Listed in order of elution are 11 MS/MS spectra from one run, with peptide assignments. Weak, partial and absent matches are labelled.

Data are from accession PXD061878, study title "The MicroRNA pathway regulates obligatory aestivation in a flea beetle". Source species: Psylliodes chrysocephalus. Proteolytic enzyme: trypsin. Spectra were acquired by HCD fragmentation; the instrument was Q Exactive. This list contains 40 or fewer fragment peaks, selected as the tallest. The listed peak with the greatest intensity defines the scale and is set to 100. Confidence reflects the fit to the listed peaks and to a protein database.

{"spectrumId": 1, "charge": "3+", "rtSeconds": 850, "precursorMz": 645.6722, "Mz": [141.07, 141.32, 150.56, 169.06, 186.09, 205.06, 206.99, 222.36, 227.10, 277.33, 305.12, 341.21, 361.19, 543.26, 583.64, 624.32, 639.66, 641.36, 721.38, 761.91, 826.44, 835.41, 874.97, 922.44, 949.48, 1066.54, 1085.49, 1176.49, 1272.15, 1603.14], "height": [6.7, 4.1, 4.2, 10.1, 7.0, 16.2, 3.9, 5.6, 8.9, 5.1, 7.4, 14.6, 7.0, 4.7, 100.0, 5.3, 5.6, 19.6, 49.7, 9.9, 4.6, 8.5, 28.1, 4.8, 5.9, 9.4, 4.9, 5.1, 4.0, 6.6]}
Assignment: ANPEAEKKPEQAPPATQK as its M+1 isotope - good, 90%
Mods: none
Elemental formula: C83H136N24O29
Protein match: Large ribosomal subunit protein uL18 (PSYICH_LOCUS7835, A0A9P0G8F7)
Location: 249-266
Fragment matches: b2-NH3 at 169.06, b2 at 186.09, y16 3+ at 583.64, precursor-NH3 3+ at 639.66, y6 at 641.36, y14 2+ at 761.91, y15 2+ at 826.44, y16 2+ at 874.97, y10 at 1066.54

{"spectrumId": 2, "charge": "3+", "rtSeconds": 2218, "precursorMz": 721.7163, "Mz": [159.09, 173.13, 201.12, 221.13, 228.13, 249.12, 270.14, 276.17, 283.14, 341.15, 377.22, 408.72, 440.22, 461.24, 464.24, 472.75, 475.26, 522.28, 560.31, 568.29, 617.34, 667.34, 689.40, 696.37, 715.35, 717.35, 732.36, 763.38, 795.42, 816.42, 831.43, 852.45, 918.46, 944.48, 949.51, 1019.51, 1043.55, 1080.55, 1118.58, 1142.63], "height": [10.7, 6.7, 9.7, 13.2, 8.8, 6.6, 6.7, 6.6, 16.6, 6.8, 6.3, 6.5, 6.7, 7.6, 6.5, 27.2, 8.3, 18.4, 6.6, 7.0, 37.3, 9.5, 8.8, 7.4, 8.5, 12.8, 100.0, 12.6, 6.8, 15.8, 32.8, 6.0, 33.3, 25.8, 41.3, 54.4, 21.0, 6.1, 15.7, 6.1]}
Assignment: TFKPNEVQVVTSVN[Deamidated]GVNATR as its M+2 isotope - good, 90%
Mods: deamidation on N14
Elemental formula: C93H153N27O32
Protein match: Lipocalin/cytosolic fatty-acid binding domain-containing protein (PSYICH_LOCUS10249, A0A9P0CXM5)
Location: 110-129
Fragment matches: int. VT-CO at 173.13, int. VT at 201.12, a2 at 221.13, int. VQ at 228.13, b2 at 249.12, y2 at 276.17, int. PNE at 341.15, b3 at 377.22, b7 2+ at 408.72, int. PNEV at 440.22, b8-NH3 2+ at 464.24, b8 2+ at 472.75, b9 2+ at 522.28, y5 at 560.31, y6 at 617.34, int. PNEVQV at 667.34, b6 at 717.35, y7 at 732.36, b7 at 816.42, y8 at 831.43, y9 at 918.46, b8 at 944.48, y10 at 1019.51, b9 at 1043.55, y11 at 1118.58, b10 at 1142.63

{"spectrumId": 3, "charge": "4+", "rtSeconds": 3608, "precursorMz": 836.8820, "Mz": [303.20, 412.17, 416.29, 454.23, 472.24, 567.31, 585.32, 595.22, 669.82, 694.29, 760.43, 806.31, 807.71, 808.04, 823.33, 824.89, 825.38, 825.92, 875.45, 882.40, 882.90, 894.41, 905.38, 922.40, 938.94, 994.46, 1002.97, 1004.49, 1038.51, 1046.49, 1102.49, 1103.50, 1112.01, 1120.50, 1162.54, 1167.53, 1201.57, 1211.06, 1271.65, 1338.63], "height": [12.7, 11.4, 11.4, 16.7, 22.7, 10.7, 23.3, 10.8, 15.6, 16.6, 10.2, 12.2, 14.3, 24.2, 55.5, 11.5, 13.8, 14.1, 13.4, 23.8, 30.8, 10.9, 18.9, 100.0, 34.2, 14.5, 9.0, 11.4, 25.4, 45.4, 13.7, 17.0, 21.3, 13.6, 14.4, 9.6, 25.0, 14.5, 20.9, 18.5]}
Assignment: NNNDHVEVPTMSQIDYFHYYDNTELGVK as its M+2 isotope - firm, 99%
Mods: none
Elemental formula: C147H212N38O50S
Protein match: Serpin domain-containing protein (PSYICH_LOCUS8965, A0A9P0GFL0)
Location: 210-237
Fragment matches: y3 at 303.20, b7 2+ at 412.17, y4 at 416.29, b5 at 595.22, y11 2+ at 669.82, b6 at 694.29, y7 at 760.43, b7-NH3 at 806.31, y20 3+ at 807.71, y20 3+ M+1 at 808.04, b7 at 823.33, y13 2+ at 824.89, y8 at 875.45, y14 2+ at 882.40, y14 2+ M+1 at 882.90, a8 at 894.41, b8-NH3 at 905.38, b8 at 922.40, y15 2+ at 938.94, y16-NH3 2+ at 994.46, y16 2+ at 1002.97, y9 at 1038.51, y17 2+ at 1046.49, b10-H2O at 1102.49, y18-NH3 2+ at 1103.50, y18 2+ at 1112.01, b10 at 1120.50, y19 2+ at 1162.54, y10 at 1201.57, y20 2+ at 1211.06, y11 at 1338.63

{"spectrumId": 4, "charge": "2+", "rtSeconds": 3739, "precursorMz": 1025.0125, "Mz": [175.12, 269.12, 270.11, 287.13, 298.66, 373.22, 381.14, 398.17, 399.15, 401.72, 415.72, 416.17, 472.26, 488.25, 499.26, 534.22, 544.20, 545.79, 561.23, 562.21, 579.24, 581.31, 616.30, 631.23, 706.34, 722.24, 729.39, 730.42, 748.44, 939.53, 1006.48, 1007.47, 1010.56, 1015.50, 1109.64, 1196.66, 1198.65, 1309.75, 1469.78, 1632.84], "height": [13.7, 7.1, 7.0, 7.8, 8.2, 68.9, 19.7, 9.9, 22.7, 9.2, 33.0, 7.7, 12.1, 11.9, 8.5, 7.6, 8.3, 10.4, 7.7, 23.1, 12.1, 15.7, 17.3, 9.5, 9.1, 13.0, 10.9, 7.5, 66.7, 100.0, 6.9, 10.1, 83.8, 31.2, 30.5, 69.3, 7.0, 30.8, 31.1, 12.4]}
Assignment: QGTEYC[Carbamidomethyl]LSVAPLIQDPTR as its M+1 isotope - firm, 99%
Mods: carbamidomethylation on C6
Elemental formula: C88H142N24O30S
Protein match: C-type lectin domain-containing protein (PSYICH_LOCUS6365, A0A9P0CRK1)
Location: 245-262
Fragment matches: y1 at 175.12, b3-H2O at 269.12, b3-NH3 at 270.11, b3 at 287.13, y3 at 373.22, b4-H2O at 398.17, b4-NH3 at 399.15, b4 at 416.17, y4 at 488.25, b5-H2O at 561.23, b5-NH3 at 562.21, b5 at 579.24, y5 at 616.30, b6-NH3 at 722.24, y6 at 729.39, y8 at 939.53, y9 at 1010.56, precursor-H2O 2+ at 1015.50, y11 at 1196.66, y12 at 1309.75, y13 at 1469.78, y14 at 1632.84

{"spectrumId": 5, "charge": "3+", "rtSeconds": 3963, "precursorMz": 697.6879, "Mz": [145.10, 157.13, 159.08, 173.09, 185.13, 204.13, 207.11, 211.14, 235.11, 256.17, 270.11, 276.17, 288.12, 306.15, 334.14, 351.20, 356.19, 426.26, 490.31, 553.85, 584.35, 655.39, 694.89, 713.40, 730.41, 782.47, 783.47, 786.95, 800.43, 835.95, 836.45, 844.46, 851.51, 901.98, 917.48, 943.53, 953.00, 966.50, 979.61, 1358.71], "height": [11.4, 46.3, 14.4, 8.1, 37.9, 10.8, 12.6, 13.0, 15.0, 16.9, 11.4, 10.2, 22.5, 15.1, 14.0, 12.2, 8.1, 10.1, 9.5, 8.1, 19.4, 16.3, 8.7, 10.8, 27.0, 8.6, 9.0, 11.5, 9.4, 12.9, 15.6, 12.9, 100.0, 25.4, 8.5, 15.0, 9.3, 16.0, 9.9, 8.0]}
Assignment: ASEDDIADFFKPVAPVNVR as its M+1 isotope - firm, 99%
Mods: none
Elemental formula: C94H144N24O30
Protein match: RRM domain-containing protein (PSYICH_LOCUS14638, A0A9P0D8Q2)
Location: 303-321
Fragment matches: int. IA-CO at 157.13, b2 at 159.08, int. IA at 185.13, b3-H2O at 270.11, int. FK at 276.17, b3 at 288.12, int. ADF at 334.14, y8 2+ at 426.26, y9 2+ at 490.31, y5 at 584.35, y6 at 655.39, y12 2+ at 694.89, y13 2+ at 730.41, y14 2+ at 786.95, y15-NH3 2+ at 835.95, y15-NH3 2+ M+1 at 836.45, y15 2+ at 844.46, y8 at 851.51, y16 2+ at 901.98, y17 2+ at 966.50, y9 at 979.61

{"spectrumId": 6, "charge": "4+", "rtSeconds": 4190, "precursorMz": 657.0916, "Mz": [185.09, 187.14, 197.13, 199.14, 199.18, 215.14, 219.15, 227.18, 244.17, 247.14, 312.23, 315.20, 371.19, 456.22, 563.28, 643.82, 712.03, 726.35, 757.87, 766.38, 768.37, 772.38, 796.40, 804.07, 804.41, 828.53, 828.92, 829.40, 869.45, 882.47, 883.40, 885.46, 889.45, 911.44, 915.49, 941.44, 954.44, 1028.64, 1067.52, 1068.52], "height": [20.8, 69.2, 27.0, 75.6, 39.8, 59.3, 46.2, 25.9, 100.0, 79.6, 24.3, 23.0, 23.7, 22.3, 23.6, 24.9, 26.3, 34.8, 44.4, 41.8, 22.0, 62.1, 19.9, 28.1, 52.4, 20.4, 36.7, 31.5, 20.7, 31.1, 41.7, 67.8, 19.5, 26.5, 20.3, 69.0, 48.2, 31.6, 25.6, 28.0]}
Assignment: LTLYDLQHTMGVAADLSHIETPAK as its M+1 isotope - good, 90%
Mods: none
Elemental formula: C116H186N30O37S
Protein match: Malate dehydrogenase, mitochondrial (PSYICH_LOCUS11375, A0A9P0D411)
Location: 61-84
Fragment matches: a2 at 187.14, b2-H2O at 197.13, b2 at 215.14, y3 at 315.20, int. AADL at 371.19, y20 3+ at 712.03, y21 3+ at 766.38, y22 3+ at 804.07, y22 3+ M+1 at 804.41, y8 at 882.47, y17 2+ at 889.45, y20 2+ at 1067.52, b9-NH3 at 1068.52

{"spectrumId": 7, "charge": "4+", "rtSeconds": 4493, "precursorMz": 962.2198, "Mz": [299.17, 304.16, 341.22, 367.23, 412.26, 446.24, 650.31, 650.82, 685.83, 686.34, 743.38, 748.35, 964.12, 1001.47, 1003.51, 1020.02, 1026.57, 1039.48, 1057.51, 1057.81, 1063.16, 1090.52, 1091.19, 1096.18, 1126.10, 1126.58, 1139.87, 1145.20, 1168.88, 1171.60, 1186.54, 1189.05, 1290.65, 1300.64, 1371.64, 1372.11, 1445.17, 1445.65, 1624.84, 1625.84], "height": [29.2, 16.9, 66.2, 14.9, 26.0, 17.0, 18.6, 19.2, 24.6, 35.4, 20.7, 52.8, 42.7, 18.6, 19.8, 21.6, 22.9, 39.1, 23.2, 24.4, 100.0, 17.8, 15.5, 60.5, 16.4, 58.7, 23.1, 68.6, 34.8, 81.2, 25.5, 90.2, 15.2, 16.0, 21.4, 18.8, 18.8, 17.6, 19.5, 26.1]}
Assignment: LNLAFVANLFNNHPGLEQNGADGFETIEETREER as its M+1 isotope - speculative, 35% or LNLAFVANLFN[Deamidated]NHPGLEQNGADGFETIEETREER - speculative, 25% or LNLAFVANLFNN[Deamidated]HPGLEQNGADGFETIEETREER - speculative, 20%
Protein match: Fimbrin (PSYICH_LOCUS4204, A0A9P0CKT6)
Location: 356-389
Fragment matches under the best match: int. NLA at 299.17, y2 at 304.16, b3 at 341.22, b4 at 412.26, int. NLAF at 446.24, y12 2+ at 748.35, y26 3+ at 1001.47, y27 3+ at 1039.48, y28 3+ at 1063.16, y29 3+ at 1096.18, y30 3+ at 1145.20, y31 3+ at 1168.88, y21 2+ at 1189.05, y24 2+ at 1371.64, y25 2+ at 1445.17

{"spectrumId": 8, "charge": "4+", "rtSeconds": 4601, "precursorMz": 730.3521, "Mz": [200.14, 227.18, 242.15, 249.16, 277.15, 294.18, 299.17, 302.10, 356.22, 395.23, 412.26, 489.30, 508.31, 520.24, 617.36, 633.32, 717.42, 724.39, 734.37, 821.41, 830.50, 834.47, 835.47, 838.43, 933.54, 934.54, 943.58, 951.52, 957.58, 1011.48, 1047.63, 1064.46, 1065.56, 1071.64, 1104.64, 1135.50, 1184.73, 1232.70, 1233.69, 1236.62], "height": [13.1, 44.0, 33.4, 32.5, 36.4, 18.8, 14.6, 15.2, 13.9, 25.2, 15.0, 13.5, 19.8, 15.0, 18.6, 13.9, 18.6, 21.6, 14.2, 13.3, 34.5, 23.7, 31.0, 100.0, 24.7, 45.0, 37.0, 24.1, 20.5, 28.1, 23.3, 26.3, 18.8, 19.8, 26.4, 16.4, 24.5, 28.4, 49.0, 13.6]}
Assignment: AGLYDITYNIAADDANGNNINTDLTFK as its M+1 isotope - good, 90% or AGLYDITYNIAADDAN[Deamidated]GNNINTDLTFK - speculative, 10%
Mods: none
Elemental formula: C127H193N33O46
Protein match: Apolipophorin (PSYICH_LOCUS3168, A0A9P0CET2)
Location: 1592-1618
Fragment matches under the best match: b3 at 242.15, y2-NH3 at 277.15, y2 at 294.18, int. NIA at 299.17, int. ADD at 302.10, y3 at 395.23, y4 at 508.31, b5 at 520.24, b6 at 633.32, y6 at 724.39, b7 at 734.37, y7-NH3 at 821.41, y7 at 838.43, y8 at 951.52, b9 at 1011.48, y9 at 1065.56, y11 at 1236.62

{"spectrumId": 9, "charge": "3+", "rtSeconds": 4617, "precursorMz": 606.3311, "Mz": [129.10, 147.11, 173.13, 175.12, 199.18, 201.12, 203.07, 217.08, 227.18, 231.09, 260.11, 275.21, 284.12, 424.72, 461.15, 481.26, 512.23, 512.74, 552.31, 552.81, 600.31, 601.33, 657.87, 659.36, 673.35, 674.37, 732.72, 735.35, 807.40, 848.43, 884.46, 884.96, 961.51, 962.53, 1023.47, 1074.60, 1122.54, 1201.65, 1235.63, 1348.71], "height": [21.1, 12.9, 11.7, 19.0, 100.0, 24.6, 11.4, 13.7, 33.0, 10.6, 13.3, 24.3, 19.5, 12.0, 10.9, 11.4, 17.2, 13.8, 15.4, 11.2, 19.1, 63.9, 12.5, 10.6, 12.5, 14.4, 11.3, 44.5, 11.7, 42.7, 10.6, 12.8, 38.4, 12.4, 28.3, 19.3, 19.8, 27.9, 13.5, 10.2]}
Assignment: DSVSIIPGFQLFVTHR as its M+1 isotope - good, 90%
Mods: none
Elemental formula: C84H130N22O23
Protein match: Midasin (PSYICH_LOCUS5567, A0A9P0CPW2)
Location: 400-415
Fragment matches: y1 at 175.12, b2 at 203.07, b3-H2O at 284.12, y9 2+ at 552.81, y10 2+ at 601.33, y11 2+ at 657.87, y5 at 659.36, y10 at 1201.65

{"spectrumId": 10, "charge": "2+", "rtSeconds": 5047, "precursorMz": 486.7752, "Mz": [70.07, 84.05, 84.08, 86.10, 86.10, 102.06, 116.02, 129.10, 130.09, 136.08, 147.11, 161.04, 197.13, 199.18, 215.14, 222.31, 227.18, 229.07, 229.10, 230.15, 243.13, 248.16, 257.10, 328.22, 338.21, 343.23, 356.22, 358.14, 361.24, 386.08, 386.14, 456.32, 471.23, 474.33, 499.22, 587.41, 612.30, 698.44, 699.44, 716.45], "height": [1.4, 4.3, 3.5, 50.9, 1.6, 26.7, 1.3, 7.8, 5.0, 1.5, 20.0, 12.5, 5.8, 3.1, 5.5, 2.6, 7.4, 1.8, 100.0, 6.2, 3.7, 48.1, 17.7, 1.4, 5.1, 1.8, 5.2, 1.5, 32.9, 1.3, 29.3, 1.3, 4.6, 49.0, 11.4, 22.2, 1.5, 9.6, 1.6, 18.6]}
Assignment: C[Pyro-carbamidomethyl]IEILLTK - fair, 70%
Fragment matches: Imm-E-H2O at 84.05, Imm-K-NH3 at 84.08, Imm-L/I at 86.10, Imm-E at 102.06, a1 at 116.02, y1-H2O at 129.10, y1-NH3 at 130.09, y1 at 147.11, int. LT-H2O at 197.13, int. IL-CO at 199.18, int. LT at 215.14, int. IL at 227.18, a2 at 229.10, y2-H2O at 230.15, int. IE at 243.13, y2 at 248.16, b2 at 257.10, int. LLT at 328.22, int. IEI-H2O at 338.21, y3-H2O at 343.23, int. IEI at 356.22, a3 at 358.14, y3 at 361.24, b3 at 386.14, y4-H2O at 456.32, a4 at 471.23, y4 at 474.33, b4 at 499.22, y5 at 587.41, y6-H2O at 698.44, y6 at 716.45

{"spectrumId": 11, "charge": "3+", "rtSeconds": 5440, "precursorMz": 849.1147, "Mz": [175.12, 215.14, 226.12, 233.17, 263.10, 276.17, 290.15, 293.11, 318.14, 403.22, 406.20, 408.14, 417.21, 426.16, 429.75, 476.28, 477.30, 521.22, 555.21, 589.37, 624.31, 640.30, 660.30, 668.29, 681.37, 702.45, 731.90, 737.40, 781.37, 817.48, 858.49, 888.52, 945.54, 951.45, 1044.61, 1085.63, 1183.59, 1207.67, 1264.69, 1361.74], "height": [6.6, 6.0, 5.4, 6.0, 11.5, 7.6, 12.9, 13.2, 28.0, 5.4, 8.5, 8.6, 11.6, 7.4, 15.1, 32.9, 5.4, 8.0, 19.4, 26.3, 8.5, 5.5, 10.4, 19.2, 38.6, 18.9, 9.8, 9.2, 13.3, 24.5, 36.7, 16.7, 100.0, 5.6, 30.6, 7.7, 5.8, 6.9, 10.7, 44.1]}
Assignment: FDYEILSTLTPGYVGADLISLTR as its M+1 isotope - firm, 99%
Mods: none
Elemental formula: C117H182N26O37
Protein match: AAA+ ATPase domain-containing protein (PSYICH_LOCUS7031, A0A9P0CTB0)
Location: 386-408
Fragment matches: y1 at 175.12, int. TL at 215.14, b2 at 263.10, y2 at 276.17, int. YE at 293.11, int. PGY at 318.14, int. STLT at 403.22, int. YEI at 406.20, int. DYE at 408.14, int. PGYV at 417.21, b3 at 426.16, y4 at 476.28, int. DYEI at 521.22, b4 at 555.21, y5 at 589.37, a5 at 640.30, b5 at 668.29, y13 2+ at 681.37, y6 at 702.45, y14 2+ at 731.90, b6 at 781.37, y7 at 817.48, y8 at 888.52, y9 at 945.54, b8-H2O at 951.45, y10 at 1044.61, b10 at 1183.59, y11 at 1207.67, y12 at 1264.69, y13 at 1361.74